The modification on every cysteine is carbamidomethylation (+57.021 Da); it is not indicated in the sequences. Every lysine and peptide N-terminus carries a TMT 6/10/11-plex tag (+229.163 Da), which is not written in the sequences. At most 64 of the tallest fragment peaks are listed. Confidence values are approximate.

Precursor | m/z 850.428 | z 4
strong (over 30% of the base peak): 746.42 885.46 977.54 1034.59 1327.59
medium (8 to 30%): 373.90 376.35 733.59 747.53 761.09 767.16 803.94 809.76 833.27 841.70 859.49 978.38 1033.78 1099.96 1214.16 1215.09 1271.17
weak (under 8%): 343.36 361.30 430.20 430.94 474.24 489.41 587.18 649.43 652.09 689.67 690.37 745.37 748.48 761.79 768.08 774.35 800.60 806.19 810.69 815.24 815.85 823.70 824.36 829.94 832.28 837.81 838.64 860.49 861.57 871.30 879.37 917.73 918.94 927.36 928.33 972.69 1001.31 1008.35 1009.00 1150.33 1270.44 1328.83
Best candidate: EFCENLSADCRENVIMTQILPCIK
Confidence: firm
Mods: only the fixed ones
Chemical formula: C139[13C]8H242N36[15N]2O45S4
Monoisotopic mass: 3397.6908 Da
Matched intensity: 44%
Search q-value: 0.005
Source protein: Serine/threonine-protein phosphatase 2A 65 kDa regulatory subunit A alpha isoform (Ppp2r1a, Q76MZ3)
Species: Mus musculus
Precursor neutral mass: 3397.683 Da
Explained peaks:
376.35  y1
489.41  y2
649.43  y3
746.42  y4
373.90  y4^2
859.49  y5
829.94  y12^2
977.54  b14^2
1033.78  b15^2
1099.96  b16^2
1214.16  b18^2
1327.59  b20^2
747.53  y4 M+1
860.49  y5 M+1

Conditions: Biological source: Mus musculus. Proteins were subjected to digestion with trypsin. The data were collected using CID fragmentation. Fragment m/z values are accurate only to about 0.5.